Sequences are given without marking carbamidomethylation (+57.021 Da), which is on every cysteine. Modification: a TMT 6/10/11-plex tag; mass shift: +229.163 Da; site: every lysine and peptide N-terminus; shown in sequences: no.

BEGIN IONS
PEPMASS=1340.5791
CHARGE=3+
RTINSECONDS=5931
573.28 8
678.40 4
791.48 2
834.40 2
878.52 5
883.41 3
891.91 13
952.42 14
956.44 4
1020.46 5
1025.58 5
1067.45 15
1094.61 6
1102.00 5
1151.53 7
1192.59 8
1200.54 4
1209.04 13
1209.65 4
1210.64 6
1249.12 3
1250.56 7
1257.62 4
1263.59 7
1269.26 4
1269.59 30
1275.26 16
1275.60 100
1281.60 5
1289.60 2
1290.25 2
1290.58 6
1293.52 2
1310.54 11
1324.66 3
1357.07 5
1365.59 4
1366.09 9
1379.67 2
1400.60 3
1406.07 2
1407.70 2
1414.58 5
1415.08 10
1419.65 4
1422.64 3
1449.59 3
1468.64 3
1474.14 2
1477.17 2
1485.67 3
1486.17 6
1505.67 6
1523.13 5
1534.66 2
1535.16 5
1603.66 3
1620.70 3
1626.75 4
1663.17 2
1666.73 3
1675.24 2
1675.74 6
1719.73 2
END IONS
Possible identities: {"NNDTYDDQDKDEQYVDT[Phospho]DDS[Phospho]FSLSNTK": 0.98}
Formula: C154[13C]12H252N37[15N]3O71P2
Monoisotopic mass: 4018.7127 Da
Explained intensity: 52%
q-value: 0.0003
Order not fixed by the main ion series: N1-D3, T4-D6, Q8-D9, S24-K27
Annotation: b3 at 573.28, y4 at 678.40, y5 at 791.48, b10++ at 834.40, y6 at 878.52, b11-NH3++ at 883.41, b11++ at 891.91, b6 at 952.42, b12++ at 956.44, b13++ at 1020.46, y7 at 1025.58, b7 at 1067.45, y8-H3PO4 at 1094.61, b14++ at 1102.00, b15++ at 1151.53, y8 at 1192.59, b16-NH3++ at 1200.54, b16++ at 1209.04, b17-H3PO4++ at 1250.56, y9-H2O at 1289.60, y9-NH3 at 1290.58, b9-NH3 at 1293.52, b9 at 1310.54, y10-H3PO4 at 1324.66, b18++ at 1357.07, b19-H3PO4++ at 1365.59, b19-H3PO4++ isotope at 1366.09, b19-NH3++ at 1406.07, b19++ at 1414.58, b19++ isotope at 1415.08, y10 at 1422.64, y20-NH3++ at 1468.64, y21-H3PO4++ at 1485.67, y21-H3PO4++ isotope at 1486.17, y11-H3PO4 at 1505.67, y21++ at 1534.66, y21++ isotope at 1535.16, y11 at 1603.66, y12-H3PO4 at 1620.70, b23-NH3++ at 1663.17, y24-H3PO4++ at 1675.24, y24-H3PO4++ isotope at 1675.74

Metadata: The material is from Plasmodium falciparum 3D7. Sample conditions: strain: 3D7 DiCre PP7-HA:loxP; material: schizonts (saponin-lysed parasite pellet); medium: RPMI 1640 with Albumax II in human erythrocytes; extract: SMOAC phosphopeptide enrichment, basic reversed-phase fractionation; tmt channels: vehicle (DMSO) vs rapamycin-induced PP7 disruption, 5 each; fraction: fraction 4. The protein sample was treated with trypsin for digestion. These are CID spectra acquired on Orbitrap Eclipse.